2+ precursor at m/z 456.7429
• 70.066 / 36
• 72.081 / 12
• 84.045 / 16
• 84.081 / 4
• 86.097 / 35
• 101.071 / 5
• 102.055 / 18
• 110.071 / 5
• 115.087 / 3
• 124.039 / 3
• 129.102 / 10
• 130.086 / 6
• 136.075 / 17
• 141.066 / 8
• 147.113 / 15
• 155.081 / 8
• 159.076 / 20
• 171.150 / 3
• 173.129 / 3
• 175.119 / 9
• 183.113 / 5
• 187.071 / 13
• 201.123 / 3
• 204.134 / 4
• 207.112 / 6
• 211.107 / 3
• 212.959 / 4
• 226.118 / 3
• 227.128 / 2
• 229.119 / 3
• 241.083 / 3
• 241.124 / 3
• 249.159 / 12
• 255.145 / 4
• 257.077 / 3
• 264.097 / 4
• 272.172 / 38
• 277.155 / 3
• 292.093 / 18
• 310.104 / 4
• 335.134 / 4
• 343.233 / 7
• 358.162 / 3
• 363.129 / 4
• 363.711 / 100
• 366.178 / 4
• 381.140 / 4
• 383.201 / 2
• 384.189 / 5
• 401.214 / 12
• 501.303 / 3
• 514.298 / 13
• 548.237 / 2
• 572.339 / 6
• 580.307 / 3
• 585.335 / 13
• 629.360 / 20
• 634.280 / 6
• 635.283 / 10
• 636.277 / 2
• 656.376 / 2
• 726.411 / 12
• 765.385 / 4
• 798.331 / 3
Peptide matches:
1) GEPGAGTPVK (firm, 99%)
Elemental formula: C39H65N11O14
Mass error: +0.0 ppm
Backbone bonds with an ion: 6 of 9
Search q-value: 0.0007
Measured neutral mass: 911.471 Da
Order not fixed by the main ion series: G1-E2, G6-T7, P8-V9
Labelled peaks:
70.066 imm P
72.081 imm V
84.045 imm E-H2O
84.081 imm K-NH3
102.055 imm E
129.102 y1-H2O
130.086 y1-NH3
147.113 y1
155.081 internal-PG
159.076 a2
187.071 b2
226.118 internal-PGA
343.233 y3
363.711 y8(2+)
384.189 internal-PGAGT
501.303 y5
572.339 y6
629.360 y7
726.411 y8

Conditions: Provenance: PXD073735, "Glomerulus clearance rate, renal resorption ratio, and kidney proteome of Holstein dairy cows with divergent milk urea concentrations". The sample was prepared from Bos taurus. Conditions of this sample: strain: German Holstein; material: kidney cortex and medulla; medium: total mixed ration, 15% crude protein. Peptides were produced with trypsin as the protease. Mass spectrometer: Q Exactive HF.